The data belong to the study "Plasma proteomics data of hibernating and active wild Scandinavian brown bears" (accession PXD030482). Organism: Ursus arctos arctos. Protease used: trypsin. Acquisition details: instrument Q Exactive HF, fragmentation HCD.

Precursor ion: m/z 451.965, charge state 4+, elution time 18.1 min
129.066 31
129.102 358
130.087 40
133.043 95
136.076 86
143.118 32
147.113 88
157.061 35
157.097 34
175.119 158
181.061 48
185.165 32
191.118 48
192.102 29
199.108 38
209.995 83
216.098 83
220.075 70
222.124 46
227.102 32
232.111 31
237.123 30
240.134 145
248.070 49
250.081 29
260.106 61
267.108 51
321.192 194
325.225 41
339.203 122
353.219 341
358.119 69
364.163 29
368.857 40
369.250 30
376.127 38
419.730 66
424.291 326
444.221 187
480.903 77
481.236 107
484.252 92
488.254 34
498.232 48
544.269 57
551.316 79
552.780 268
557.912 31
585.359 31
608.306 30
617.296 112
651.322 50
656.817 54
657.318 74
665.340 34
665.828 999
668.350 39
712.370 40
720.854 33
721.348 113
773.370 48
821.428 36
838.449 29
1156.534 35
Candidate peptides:
  VC[+57.0215]SQPEHEAVYSSRR | 99%
Modified residues: carbamidomethylation on C2 | Explained intensity: 55% | Bond coverage: 8 of 14 | Observed mass: 1803.831 Da | Residues whose order the peaks leave open: V1-C2, S3-Q4, A9-V10, Y11-R14
Annotation: imm. C(cam) = 133.043, imm. Y = 136.076, y1 = 175.119, internal PE-28 = 199.108, internal SQ = 216.098, internal C[+57.0215]S-28 = 220.075, internal PE = 227.102, a2 = 232.111, internal C[+57.0215]S = 248.070, b2 = 260.106, internal EH = 267.108, internal C[+57.0215]SQ-18 = 358.119, internal PEH = 364.163, y9(3+) = 368.857, internal C[+57.0215]SQ = 376.127, y7(2+) = 419.730, y11(3+) = 444.221, y8(2+) = 484.252, y4-17 = 488.254, y9-17(2+) = 544.269, y9(2+) = 552.780, y10(2+) = 617.296, y5-17 = 651.322, y11-18(2+) = 656.817, y11-17(2+) = 657.318, y11(2+) = 665.828, y5 = 668.350, y12-18(2+) = 720.854, y12-17(2+) = 721.348, y13(2+) = 773.370, y7-17 = 821.428, y7 = 838.449